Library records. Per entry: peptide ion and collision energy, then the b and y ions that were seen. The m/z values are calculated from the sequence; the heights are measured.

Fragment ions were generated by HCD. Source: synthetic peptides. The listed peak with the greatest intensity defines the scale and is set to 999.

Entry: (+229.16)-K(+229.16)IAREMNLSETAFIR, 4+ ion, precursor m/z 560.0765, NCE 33
175.119 749 y1
288.203 150 y2
294.218 110 b1(2+)
350.760 60 b2(2+)
352.903 60 b5(3+)
434.597 330 b7(3+)
435.271 330 y3
472.292 160 b8(3+)
501.302 509 b9(3+)
506.309 420 y4
544.317 999 b10(3+)
577.999 420 b11(3+)
601.678 290 b12(3+)
607.356 729 y5
650.701 160 b13(3+)
651.392 410 b7(2+)
688.396 130 b14(3+)
707.934 150 b8(2+)
736.399 450 y6
751.450 190 b9(2+)
815.971 270 b10(2+)
823.431 480 y7
825.935 70 y14(2+)
866.495 200 b11(2+)
902.014 310 b12(2+)
936.515 80 y8
975.548 110 b13(2+)

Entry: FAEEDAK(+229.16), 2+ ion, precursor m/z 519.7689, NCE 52
219.113 490 b2
346.195 40 y4(2+)
376.276 999 y1
447.313 829 y2
562.340 300 y3
691.382 90 y4
820.425 40 y5

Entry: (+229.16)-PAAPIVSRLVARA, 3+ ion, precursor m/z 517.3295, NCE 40
317.193 70 y3
398.260 200 b2
416.262 110 y4
469.297 999 b3
511.321 150 b8(2+)
529.346 80 y5
541.346 120 y10(2+)
566.350 60 b4
567.863 80 b9(2+)
576.864 80 y11(2+)
612.383 110 y12(2+)
617.398 140 b10(2+)
652.916 150 b11(2+)
679.434 370 b5

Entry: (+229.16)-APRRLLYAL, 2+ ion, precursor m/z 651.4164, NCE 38
132.102 170 y1
203.139 310 y2
301.207 929 b1
355.735 440 b4(2+)
366.202 100 y3
412.277 200 b5(2+)
468.819 310 b6(2+)
501.316 420 y8(2+)
550.351 699 b7(2+)
554.361 140 b3
585.869 999 b8(2+)
748.472 270 y6
1001.625 360 y8
1099.694 50 b7

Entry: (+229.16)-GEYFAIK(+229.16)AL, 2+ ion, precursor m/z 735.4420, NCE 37
287.192 300 b1
416.234 859 b2
560.397 729 y3
579.298 539 b3
634.376 999 b7(2+)
669.895 480 b8(2+)
673.481 320 y4
726.366 549 b4
744.518 360 y5
797.403 849 b5
891.586 210 y6
910.487 500 b6
1054.650 160 y7
1183.692 90 y8

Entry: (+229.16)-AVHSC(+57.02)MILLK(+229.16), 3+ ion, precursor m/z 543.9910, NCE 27
269.171 50 b3(2+)
301.726 20 y3(2+)
312.687 60 b4(2+)
376.276 619 y1
392.702 480 b5(2+)
400.276 40 b2
458.223 889 b6(2+)
489.360 799 y2
514.765 999 b7(2+)
537.335 130 b3
571.307 450 b8(2+)
602.444 709 y3
624.367 50 b4
627.849 70 b9(2+)
715.528 220 y4
784.397 30 b5
846.568 90 y5
915.438 30 b6

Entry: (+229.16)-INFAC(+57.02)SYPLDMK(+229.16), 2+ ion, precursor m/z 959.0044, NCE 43
343.254 589 b1
376.276 559 y1
457.297 779 b2
507.316 999 y2
604.366 430 b3
622.343 230 y3
675.403 380 b4
832.480 549 y5
835.433 310 b5
922.465 210 b6
995.543 70 y6
1082.575 50 y7
1085.529 90 b7

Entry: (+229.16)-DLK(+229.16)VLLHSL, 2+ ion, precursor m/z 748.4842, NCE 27
110.071 30 immonium H
345.197 80 b1
356.193 250 y3
457.807 10 b4(2+)
458.281 20 b2
469.277 60 y4
514.349 100 b5(2+)
570.891 280 b6(2+)
576.389 30 y8(2+)
582.361 30 y5
639.421 999 b7(2+)
681.429 20 y6
682.937 549 b8(2+)
815.539 30 b3
914.608 50 b4
1027.692 80 b5
1140.776 170 b6
1151.771 50 y8

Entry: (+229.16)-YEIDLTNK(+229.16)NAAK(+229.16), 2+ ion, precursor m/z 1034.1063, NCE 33
376.276 559 y1
393.234 350 b1
447.313 240 y2
518.350 190 y3
522.276 719 b2
552.351 60 y6(2+)
602.874 100 y7(2+)
632.393 230 y4
635.360 300 b3
659.416 689 y8(2+)
716.930 100 y9(2+)
718.414 50 b8(2+)
750.387 999 b4
773.472 120 y10(2+)
775.435 150 b9(2+)
810.953 150 b10(2+)
837.993 130 y11(2+)
846.472 220 b11(2+)
863.471 220 b5
964.519 130 b6
989.651 120 y5
1078.562 90 b7
1103.694 200 y6
1204.741 290 y7
1317.825 420 y8
1432.852 190 y9
1435.820 90 b8
1674.979 60 y11

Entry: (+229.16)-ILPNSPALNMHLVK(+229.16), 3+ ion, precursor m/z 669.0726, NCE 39
343.254 410 b1
363.247 260 y4(2+)
376.276 819 y1
428.767 40 y5(2+)
456.338 729 b2
475.344 999 y2
485.789 30 y6(2+)
542.331 50 y7(2+)
588.428 759 y3
626.376 90 y9(2+)
667.434 220 b4
669.892 60 y10(2+)
709.395 50 b11(2+)
725.487 360 y4
726.913 20 y11(2+)
754.466 450 b5
765.937 20 b12(2+)
775.440 80 y12(2+)
815.471 20 b13(2+)
831.982 20 y13(2+)
856.528 100 y5
922.556 260 b7
970.571 90 y6
1035.640 80 b8
1083.655 20 y7
1149.683 100 b9
1154.692 10 y8
1251.745 30 y9
1280.723 60 b10

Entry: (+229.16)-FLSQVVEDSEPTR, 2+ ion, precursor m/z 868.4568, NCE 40
175.119 470 y1
276.167 30 y2
373.219 829 y3
377.239 799 b1
490.323 320 b2
502.262 70 y4
577.355 260 b3
589.294 999 y5
704.321 160 y6
705.413 539 b4
804.482 340 b5
833.364 50 y7
903.550 110 b6
932.432 90 y8
1031.500 70 y9
1032.593 40 b7
1147.620 100 b8
1159.559 40 y10
1234.652 30 b9
1246.591 120 y11
1359.675 90 y12
1363.694 10 b10

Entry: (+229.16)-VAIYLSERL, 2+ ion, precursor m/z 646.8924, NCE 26
132.102 60 y1
288.203 519 y2
329.239 959 b1
400.276 350 b2
513.360 470 b3
581.345 959 b8(2+)
617.362 210 y5
676.423 350 b4
780.425 390 y6
789.507 410 b5
876.539 180 b6
893.509 370 y7
964.546 999 y8
1005.582 390 b7

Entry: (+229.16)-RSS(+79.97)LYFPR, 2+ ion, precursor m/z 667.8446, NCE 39
175.119 999 y1
272.172 709 y2
386.271 310 b1
419.240 230 y3
458.728 50 b5(2+)
695.388 210 y5
916.449 70 b5

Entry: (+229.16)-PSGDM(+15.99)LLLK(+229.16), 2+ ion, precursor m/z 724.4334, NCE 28
376.276 789 y1
414.255 200 b2
471.276 70 b3
489.299 60 y6(2+)
489.360 410 y2
586.303 999 b4
602.444 160 y3
733.339 80 b5
846.423 90 b6
862.563 270 y5
959.507 90 b7
1034.612 40 y7
1072.591 130 b8